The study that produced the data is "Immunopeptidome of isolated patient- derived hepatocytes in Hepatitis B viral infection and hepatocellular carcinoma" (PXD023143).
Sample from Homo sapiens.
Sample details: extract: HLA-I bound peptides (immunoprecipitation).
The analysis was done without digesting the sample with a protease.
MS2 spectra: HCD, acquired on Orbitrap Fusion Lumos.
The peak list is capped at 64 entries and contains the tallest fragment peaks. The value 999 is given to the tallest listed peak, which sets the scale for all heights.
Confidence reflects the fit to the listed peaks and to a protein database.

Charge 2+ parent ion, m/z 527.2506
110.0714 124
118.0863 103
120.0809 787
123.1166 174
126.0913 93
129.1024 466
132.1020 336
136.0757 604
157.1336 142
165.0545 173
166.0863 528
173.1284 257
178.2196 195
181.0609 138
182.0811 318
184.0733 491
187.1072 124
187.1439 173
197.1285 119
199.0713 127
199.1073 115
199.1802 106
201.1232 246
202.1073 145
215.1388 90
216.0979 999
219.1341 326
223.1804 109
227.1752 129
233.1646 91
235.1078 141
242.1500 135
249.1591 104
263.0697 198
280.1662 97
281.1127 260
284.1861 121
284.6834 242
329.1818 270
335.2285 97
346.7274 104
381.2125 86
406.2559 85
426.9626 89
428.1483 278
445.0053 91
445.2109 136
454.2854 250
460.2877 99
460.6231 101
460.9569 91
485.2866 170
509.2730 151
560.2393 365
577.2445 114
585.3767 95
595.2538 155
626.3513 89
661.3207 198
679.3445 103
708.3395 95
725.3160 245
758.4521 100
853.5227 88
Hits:
#1 SQLPTVM[Oxidation]DF 99%
Monoisotopic mass: 1052.4848 Da; Precursor mass error: +1.7 ppm; Explained intensity: 34%; Bonds covered: 5 of 8; Source protein: Apolipoprotein B-100 (APOB, P04114); Protein positions: 622-630; Species: Homo sapiens; Precursor neutral mass: 1052.487 Da
What each peak is:
110.0714 124 ?
118.0863 103 ?
120.0809 787 imm. F
123.1166 174 ?
126.0913 93 ?
129.1024 466 ?
132.1020 336 ?
136.0757 604 ?
157.1336 142 ?
165.0545 173 ?
166.0863 528 y1
173.1284 257 ?
178.2196 195 ?
181.0609 138 ?
182.0811 318 ?
184.0733 491 ?
187.1072 124 ?
187.1439 173 ?
197.1285 119 ?
199.0713 127 b2-NH3
199.1073 115 ?
199.1802 106 ?
201.1232 246 ?
202.1073 145 ?
215.1388 90 ?
216.0979 999 b2
219.1341 326 ?
223.1804 109 ?
227.1752 129 ?
233.1646 91 ?
235.1078 141 ?
242.1500 135 ?
249.1591 104 ?
263.0697 198 ?
280.1662 97 ?
281.1127 260 y2
284.1861 121 ?
284.6834 242 ?
329.1818 270 b3
335.2285 97 ?
346.7274 104 ?
381.2125 86 ?
406.2559 85 ?
426.9626 89 ?
428.1483 278 y3
445.0053 91 ?
445.2109 136 internal PTVM[Oxidation]
454.2854 250 ?
460.2877 99 ?
460.6231 101 ?
460.9569 91 ?
485.2866 170 ?
509.2730 151 b5-H2O
560.2393 365 internal PTVM[Oxidation]D
577.2445 114 ?
585.3767 95 ?
595.2538 155 ?
626.3513 89 b6
661.3207 198 y6-CH4SO
679.3445 103 ?
708.3395 95 ?
725.3160 245 y6
758.4521 100 ?
853.5227 88 ?